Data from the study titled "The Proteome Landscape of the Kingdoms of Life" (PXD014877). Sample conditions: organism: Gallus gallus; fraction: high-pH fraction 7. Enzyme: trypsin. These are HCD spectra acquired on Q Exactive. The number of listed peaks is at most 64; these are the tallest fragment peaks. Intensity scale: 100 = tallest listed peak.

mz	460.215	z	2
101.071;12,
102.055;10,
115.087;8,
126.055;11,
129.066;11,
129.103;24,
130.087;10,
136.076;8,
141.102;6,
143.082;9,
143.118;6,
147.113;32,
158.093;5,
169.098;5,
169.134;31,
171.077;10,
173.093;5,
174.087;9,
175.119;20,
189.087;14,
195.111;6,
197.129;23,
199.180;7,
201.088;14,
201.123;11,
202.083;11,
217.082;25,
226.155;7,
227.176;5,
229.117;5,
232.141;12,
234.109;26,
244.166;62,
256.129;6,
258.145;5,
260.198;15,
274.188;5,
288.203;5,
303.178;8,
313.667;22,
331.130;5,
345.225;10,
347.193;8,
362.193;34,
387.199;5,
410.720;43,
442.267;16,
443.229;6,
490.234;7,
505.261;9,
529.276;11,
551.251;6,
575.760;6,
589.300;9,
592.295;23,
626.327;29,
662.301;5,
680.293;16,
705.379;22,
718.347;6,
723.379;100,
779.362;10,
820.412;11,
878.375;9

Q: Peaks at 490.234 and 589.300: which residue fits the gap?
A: The peaks are 99.066 apart, matching valine (V) with residue mass 99.068.

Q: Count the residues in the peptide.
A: Number of residues: 8.

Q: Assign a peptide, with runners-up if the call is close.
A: NSEVMDPK
Confidence: secure, 99%

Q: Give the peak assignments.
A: 102.055 (imm. E), 129.103 (y(1)-H2O), 130.087 (y(1)-NH3), 147.113 (y(1)), 174.087 (a(2)), 202.083 (b(2)), 226.155 (y(2)-H2O), 244.166 (y(2)), 490.234 (y(4)), 589.300 (y(5)), 718.347 (y(6))

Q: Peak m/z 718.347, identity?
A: m/z 718.347 is due to y(6), that is, the last 6 residues (EVMDPK), charge 1+.

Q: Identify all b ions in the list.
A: b2.